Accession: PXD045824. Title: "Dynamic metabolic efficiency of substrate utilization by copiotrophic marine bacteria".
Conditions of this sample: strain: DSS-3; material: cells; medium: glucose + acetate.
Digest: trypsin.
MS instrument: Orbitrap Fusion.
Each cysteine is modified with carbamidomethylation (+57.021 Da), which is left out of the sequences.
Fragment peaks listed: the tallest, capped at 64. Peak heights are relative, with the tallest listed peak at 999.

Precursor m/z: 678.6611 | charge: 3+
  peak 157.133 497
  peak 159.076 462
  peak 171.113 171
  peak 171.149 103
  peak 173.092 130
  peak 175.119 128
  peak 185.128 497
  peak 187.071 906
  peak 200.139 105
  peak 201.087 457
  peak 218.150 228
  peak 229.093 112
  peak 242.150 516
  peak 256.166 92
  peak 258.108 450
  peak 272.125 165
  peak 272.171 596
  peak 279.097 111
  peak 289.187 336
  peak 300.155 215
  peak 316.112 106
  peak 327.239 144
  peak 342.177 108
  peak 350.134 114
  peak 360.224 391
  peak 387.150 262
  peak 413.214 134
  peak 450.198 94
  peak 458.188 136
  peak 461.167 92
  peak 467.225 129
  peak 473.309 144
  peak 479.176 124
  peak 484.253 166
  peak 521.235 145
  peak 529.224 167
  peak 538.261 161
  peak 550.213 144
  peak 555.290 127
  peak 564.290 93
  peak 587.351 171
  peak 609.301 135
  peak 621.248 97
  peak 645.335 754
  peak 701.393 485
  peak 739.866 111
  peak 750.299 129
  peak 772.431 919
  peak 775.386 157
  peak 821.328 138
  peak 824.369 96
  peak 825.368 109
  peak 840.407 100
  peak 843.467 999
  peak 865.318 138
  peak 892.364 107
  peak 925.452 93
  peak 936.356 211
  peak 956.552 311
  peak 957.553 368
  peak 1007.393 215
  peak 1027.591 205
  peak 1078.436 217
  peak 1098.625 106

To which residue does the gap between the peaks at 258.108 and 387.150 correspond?
Spacing 129.042 -> glutamate (E), residue mass 129.043.

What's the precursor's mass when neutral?
The expression (m/z − 1.00728) × 3 evaluates to 2032.961 Da.

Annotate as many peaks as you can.
* 218.150 = y2+ +AK
* 289.187 = y3+ +A
* 360.224 = y4+ +A
* 473.309 = y5+ +L
* 587.351 = y6+ +N
* 701.393 = y7+ +N
* 772.431 = y8+ +A
* 843.467 = y9+ +A
* 956.552 = y10+ +L
* 1027.591 = y11+ +A
* 1098.625 = y12+ +A
* 187.071 = b2+ +GE
* 258.108 = b3+ +A
* 387.150 = b4+ +E
* 550.213 = b5+ +Y
* 865.318 = b8+ +DAE
* 936.356 = b9+ +A
* 1007.393 = b10+ +A
* 1078.436 = b11+ +A
* 200.139 = y2-H2O+
* 159.076 = a2+
* 157.133 = internal AL-CO
* 173.092 = internal EA-CO
* 185.128 = internal AL
* 201.087 = internal EA
* 229.093 = internal NN
* 256.166 = internal AAL
* 272.125 = internal AEA
* 279.097 = internal YD
* 316.112 = internal DAE
* 342.177 = internal NNL
* 350.134 = internal YDA
* 413.214 = internal ANNL
* 479.176 = internal AEYD
* 957.553 = y10+ isotope

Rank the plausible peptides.
GEAEYDAEAAALAANNLAAAK, high

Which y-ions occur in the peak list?
y2, y3, y4, y5, y6, y7, y8, y9, y10, y11 and y12.

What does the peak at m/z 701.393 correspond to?
At m/z 701.393 the ion is y7+, which denotes the last 7 residues (NNLAAAK), charge 1+.

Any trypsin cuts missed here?
None were missed.

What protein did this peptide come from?
Cytochrome c-554 (cycF, Q5LRM6, Ruegeria pomeroyi), residues 58 to 78.